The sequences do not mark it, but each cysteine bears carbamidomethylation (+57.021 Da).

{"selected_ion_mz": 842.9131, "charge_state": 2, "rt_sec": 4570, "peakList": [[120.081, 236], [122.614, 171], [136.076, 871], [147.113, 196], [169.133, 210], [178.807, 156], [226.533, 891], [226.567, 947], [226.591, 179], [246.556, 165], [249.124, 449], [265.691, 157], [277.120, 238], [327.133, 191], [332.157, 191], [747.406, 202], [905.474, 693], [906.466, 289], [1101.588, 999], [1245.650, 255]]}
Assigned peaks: y7 = 747.406 | y9 = 905.474 | y11 = 1101.588 | y13 = 1245.650 | b2 = 277.120 | a2 = 249.124 | immonium F = 120.081 | immonium Y = 136.076
Candidate sequences:
- EFYGSPVSASDILSGR: fairly high, 90%
PTMs: none; Formula: C74H113N19O26; Mass error: +0.7 ppm; Backbone bonds with an ion: 5 of 15; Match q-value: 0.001; Measured neutral mass: 1683.812 Da

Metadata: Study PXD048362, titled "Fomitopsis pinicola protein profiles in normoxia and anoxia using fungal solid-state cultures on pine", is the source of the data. The sample analysed here came from Fomitopsis pinicola. Digestion enzyme: trypsin. Acquisition instrument: Orbitrap Exploris 480.